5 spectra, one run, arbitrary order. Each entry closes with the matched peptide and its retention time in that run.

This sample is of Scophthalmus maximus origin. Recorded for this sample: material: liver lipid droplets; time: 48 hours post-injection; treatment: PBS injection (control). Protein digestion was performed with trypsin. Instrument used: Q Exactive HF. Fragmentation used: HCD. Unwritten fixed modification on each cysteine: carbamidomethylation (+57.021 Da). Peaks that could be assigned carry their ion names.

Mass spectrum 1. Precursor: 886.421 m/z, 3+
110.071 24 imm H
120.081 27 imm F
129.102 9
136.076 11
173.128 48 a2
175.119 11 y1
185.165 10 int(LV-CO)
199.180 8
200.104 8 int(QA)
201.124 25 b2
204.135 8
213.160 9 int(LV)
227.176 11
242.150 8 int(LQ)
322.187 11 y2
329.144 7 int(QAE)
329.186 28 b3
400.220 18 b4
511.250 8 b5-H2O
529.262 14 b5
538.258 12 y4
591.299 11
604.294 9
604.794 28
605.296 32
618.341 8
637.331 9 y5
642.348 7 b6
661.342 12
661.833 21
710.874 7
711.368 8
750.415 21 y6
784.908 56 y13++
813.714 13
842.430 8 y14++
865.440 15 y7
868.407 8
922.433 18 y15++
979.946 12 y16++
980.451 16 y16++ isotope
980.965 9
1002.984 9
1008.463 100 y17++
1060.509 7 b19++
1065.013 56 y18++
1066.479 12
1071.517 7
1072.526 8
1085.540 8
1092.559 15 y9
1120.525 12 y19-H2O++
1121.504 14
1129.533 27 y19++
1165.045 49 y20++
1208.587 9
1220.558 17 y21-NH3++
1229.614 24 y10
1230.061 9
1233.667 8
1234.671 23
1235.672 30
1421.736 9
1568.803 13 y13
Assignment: SLQAELGDCDPLEHNLDLVSEFR, probability 99%
Elution time: 69.3 minutes

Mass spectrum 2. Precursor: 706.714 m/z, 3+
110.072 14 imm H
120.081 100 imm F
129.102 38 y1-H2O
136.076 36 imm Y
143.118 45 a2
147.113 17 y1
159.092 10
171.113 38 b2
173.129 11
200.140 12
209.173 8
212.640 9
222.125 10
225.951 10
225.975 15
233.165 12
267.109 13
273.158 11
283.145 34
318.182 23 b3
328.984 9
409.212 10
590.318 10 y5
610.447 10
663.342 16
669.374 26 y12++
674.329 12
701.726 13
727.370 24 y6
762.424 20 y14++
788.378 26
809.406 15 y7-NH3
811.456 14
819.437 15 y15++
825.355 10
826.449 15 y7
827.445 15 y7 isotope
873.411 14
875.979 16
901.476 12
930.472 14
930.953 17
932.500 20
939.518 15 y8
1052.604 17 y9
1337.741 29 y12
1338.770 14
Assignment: AVFYNSVN[+0.9840]GIILVHDLTNK, probability 95%
Elution time: 67.0 minutes

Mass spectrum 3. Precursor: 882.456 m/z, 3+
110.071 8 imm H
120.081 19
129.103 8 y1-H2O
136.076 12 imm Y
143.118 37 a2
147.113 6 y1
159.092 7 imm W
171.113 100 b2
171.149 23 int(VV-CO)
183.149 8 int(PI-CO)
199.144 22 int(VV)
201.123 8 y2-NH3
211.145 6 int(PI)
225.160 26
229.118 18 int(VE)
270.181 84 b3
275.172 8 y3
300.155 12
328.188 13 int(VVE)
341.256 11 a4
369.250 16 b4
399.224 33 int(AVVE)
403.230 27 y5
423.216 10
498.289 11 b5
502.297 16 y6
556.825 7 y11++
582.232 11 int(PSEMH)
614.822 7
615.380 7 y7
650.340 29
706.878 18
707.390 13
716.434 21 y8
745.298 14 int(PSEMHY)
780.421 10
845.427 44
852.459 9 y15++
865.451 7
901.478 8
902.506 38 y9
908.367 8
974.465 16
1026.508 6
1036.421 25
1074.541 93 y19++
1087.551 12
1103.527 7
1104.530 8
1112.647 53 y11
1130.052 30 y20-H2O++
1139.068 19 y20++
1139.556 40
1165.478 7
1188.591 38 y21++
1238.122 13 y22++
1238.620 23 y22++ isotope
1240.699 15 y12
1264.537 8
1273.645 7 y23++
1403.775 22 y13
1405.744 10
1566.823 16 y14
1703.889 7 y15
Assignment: VAVVEPSEMHYYQPIWTLVGAGAK, probability 99%
Elution time: 70.7 minutes

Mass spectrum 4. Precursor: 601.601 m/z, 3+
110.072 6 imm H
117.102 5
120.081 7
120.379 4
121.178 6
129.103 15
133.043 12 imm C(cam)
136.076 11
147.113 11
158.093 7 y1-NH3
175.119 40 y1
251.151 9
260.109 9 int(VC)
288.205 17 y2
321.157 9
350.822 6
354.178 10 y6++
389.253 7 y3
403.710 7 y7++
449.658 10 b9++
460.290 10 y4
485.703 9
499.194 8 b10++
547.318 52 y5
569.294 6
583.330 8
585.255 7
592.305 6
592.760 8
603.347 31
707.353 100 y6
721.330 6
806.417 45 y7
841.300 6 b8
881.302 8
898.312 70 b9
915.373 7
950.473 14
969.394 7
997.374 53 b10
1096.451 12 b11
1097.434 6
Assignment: NCGHGEDAGVVCSATIR, probability 99%
Elution time: 11.9 minutes

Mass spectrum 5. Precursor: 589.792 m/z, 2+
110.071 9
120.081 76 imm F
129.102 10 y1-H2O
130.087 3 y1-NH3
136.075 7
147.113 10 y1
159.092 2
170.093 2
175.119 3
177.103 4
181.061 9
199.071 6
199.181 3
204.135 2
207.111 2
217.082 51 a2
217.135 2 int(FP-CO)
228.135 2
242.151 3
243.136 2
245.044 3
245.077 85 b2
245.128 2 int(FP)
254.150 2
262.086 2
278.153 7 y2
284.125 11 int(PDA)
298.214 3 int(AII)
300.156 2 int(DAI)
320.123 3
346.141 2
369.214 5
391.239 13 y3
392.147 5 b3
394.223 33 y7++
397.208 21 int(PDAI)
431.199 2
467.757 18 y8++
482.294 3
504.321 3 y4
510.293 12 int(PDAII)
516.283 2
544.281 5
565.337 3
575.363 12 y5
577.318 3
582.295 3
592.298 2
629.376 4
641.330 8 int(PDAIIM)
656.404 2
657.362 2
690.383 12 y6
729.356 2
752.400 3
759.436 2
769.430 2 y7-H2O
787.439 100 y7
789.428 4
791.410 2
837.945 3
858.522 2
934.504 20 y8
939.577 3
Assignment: DEFPDAIIMK, probability 99%
Elution time: 52.5 minutes